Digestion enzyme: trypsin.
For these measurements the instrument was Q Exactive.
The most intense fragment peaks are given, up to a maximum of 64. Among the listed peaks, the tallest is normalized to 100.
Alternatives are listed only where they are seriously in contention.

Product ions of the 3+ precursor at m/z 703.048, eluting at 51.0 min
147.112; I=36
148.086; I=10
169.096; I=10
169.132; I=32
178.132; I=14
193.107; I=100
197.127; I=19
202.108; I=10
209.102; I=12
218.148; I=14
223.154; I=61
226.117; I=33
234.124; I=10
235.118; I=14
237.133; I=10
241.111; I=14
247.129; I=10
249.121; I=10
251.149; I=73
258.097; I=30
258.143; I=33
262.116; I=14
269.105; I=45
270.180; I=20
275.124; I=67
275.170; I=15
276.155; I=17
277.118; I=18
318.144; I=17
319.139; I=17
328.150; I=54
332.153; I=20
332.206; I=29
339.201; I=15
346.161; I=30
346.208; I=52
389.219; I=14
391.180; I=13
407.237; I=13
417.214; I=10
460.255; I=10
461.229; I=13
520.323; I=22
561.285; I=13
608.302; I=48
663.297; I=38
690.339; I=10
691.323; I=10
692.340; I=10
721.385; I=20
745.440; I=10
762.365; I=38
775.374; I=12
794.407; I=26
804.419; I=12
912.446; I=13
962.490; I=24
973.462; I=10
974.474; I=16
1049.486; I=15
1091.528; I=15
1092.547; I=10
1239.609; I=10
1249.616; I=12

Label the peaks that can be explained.
147.112 -> y1 | 276.155 -> y2 | 391.180 -> y3 | 561.285 -> y5 | 775.374 -> y7 | 912.446 -> y8 | 1049.486 -> y9 | 1249.616 -> y11 | 794.407 -> y14++ | 251.149 -> b2 | 407.237 -> b4 | 520.323 -> b5 | 745.440 -> b7 | 258.143 -> y2-H2O | 332.206 -> b3-H2O | 223.154 -> a2 | 270.180 -> int. LVG | 339.201 -> int. LPQ

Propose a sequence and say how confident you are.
{"HLVGLPQLTVHHVDVADEK": "confident, 99%"}

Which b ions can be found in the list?
b2, b4, b5 and b7.

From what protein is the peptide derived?
GDP-mannose 4,6-dehydratase (MUR, A0A0K2GG12), residues 54 to 72.